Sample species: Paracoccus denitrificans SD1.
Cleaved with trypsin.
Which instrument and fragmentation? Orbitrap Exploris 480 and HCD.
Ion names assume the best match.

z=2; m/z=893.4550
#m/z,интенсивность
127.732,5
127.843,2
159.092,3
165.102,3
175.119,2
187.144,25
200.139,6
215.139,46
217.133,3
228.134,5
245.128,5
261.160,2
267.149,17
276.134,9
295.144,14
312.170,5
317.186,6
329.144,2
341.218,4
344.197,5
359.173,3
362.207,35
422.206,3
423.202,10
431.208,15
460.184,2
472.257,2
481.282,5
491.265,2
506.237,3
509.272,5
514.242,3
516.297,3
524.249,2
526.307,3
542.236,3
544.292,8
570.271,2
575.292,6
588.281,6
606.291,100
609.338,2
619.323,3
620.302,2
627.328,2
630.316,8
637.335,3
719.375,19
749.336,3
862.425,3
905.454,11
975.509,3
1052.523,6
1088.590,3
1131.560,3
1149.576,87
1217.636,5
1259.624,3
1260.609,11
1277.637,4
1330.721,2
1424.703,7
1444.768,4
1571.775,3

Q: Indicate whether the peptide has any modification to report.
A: None.

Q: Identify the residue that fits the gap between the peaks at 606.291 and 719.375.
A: The residue mass of leucine or isoleucine (L/I) is 113.084, which matches the gap of 113.084.

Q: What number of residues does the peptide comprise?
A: Residue count: 15.

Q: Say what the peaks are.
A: {"422.21": "y4+", "606.29": "y6+ +PS", "719.38": "y7+ +I", "905.45": "y8+ +W", "1052.52": "y9+ +F", "1149.58": "y10+ +P", "575.29": "y10++", "1277.64": "y11+ +Q", "1424.70": "y12+ +F", "1571.78": "y13+ +F", "215.14": "b2+ +TL", "362.21": "b3+ +F", "509.27": "b4+ +F", "637.34": "b5+ +Q", "588.28": "y6-H2O+", "1131.56": "y10-H2O+", "1259.62": "y11-H2O+", "1260.61": "y11-NH3+", "630.32": "y11-H2O++", "344.20": "b3-H2O+", "491.27": "b4-H2O+", "619.32": "b5-H2O+", "620.30": "b5-NH3+", "187.14": "a2+", "481.28": "a4+", "609.34": "a5+", "217.13": "internal PF-CO", "245.13": "internal PF", "261.16": "internal LF", "267.15": "internal FF-CO", "276.13": "internal FQ", "295.14": "internal FF", "329.14": "internal PSGS", "423.20": "internal FFQ", "431.21": "internal PFW", "460.18": "internal PSGSM", "544.29": "internal PFWI", "159.09": "imm W"}

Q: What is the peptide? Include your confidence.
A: TLFFQPFWIPSGSMK [secure]

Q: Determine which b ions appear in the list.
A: b2, b3, b4 and b5.

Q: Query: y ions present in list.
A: y4, y6, y7, y8, y9, y10, y11, y12 and y13.

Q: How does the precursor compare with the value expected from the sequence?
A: That is an error of -0.3 ppm, since the calculated m/z is 893.4553.